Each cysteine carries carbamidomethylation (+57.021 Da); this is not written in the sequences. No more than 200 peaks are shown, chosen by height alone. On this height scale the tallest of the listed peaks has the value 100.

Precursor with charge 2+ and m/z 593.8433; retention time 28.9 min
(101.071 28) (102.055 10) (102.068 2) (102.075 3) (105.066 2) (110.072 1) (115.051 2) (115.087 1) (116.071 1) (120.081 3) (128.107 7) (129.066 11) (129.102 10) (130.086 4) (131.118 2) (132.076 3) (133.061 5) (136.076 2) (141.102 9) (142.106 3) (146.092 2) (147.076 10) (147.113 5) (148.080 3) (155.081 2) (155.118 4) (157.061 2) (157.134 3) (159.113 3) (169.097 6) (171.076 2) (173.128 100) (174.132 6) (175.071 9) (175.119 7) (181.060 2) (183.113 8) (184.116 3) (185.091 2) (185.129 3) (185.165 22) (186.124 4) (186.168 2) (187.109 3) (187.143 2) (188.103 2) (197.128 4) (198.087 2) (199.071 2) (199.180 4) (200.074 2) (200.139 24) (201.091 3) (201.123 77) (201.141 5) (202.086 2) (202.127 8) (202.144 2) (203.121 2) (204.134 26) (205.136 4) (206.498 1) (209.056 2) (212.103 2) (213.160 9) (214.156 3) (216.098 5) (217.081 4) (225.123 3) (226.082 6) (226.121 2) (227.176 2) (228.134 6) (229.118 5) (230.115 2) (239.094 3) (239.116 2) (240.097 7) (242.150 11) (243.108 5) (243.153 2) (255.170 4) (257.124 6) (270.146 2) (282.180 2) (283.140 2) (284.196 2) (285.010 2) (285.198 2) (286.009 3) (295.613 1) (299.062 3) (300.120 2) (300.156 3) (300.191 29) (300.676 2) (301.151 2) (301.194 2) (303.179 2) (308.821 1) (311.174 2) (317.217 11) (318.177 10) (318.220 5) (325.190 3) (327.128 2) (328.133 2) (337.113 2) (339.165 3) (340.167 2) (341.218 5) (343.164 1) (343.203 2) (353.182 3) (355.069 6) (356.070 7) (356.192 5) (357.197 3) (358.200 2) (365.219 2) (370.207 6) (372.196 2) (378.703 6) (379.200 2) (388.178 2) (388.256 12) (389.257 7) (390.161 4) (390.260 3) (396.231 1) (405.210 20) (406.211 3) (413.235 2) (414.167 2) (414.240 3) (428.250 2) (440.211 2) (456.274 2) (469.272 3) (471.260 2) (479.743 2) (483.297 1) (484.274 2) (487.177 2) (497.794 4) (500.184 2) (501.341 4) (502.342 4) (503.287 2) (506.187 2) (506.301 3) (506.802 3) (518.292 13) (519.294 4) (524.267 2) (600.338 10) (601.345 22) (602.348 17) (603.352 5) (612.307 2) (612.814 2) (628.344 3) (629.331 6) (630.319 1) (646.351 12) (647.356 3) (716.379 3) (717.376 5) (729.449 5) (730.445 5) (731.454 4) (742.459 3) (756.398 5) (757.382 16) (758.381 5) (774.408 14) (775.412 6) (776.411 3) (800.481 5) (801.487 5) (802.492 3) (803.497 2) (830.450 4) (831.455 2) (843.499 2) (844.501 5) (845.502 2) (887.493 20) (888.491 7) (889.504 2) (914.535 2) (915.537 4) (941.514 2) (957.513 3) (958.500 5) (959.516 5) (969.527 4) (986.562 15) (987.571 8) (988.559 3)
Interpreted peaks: Q immonium at 101.071 | Q immonium M+1 at 102.075 | y1-18 at 129.102 | y1-17 at 130.086 | y1 at 147.113 | a2 at 173.128 | a2 M+1 at 174.132 | b2-18 at 183.113 | internal IV-28 at 185.165 | y2-18 at 186.124 | internal IV-28 M+1 at 186.168 | y2-17 at 187.109 | b2 at 201.123 | b2 M+1 at 202.127 | y2 at 204.134 | y2 M+1 at 205.136 | internal IV at 213.160 | internal IQ-28 at 214.156 | internal IQ at 242.150 | internal IQ M+1 at 243.153 | internal QQ at 257.124 | b3-18 at 282.180 | b3 at 300.191 | y3-17 at 301.151 | b3 M+1 at 301.194 | y3 at 318.177 | internal VIQ at 341.218 | internal IQQ at 370.207 | y7-18^2+ at 378.703 | y4-17 at 388.178 | y4 at 405.210 | y4 M+1 at 406.211 | y5 at 518.292 | y5 M+1 at 519.294 | y6-18 at 628.344 | y6 at 646.351 | y6 M+1 at 647.356 | y7-18 at 756.398 | y7-17 at 757.382 | y7-17 M+1 at 758.381 | y7 at 774.408 | y7 M+1 at 775.412 | y7 M+2 at 776.411 | y8 at 887.493 | y8 M+1 at 888.491 | y9-17 at 969.527 | y9 at 986.562 | y9 M+1 at 987.571
Potential peptides:
1. SIVIQQLSNGK (very strong)
Formula: C51H91N15O17 | Theoretical neutral mass: 1185.6717 Da | Cleavages seen: 9 of 10 | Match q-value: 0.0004 | Species: Homo sapiens | Neutral mass: 1185.672 Da | Specificity: one end was not made by the enzyme | Order not fixed by the main ion series: S1-I2

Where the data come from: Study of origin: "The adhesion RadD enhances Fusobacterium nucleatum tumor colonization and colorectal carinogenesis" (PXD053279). Sample: Homo sapiens. Sample conditions: strain: HCT116 (prey membrane proteins); material: streptavidin pull-down eluate; genotype: wild type F. nucleatum bait; treatment: bait: biotinylated F. nucleatum membrane proteins. The peptides result from digestion with trypsin. Mass spectrometer: Q Exactive HF. Fragmentation method: HCD.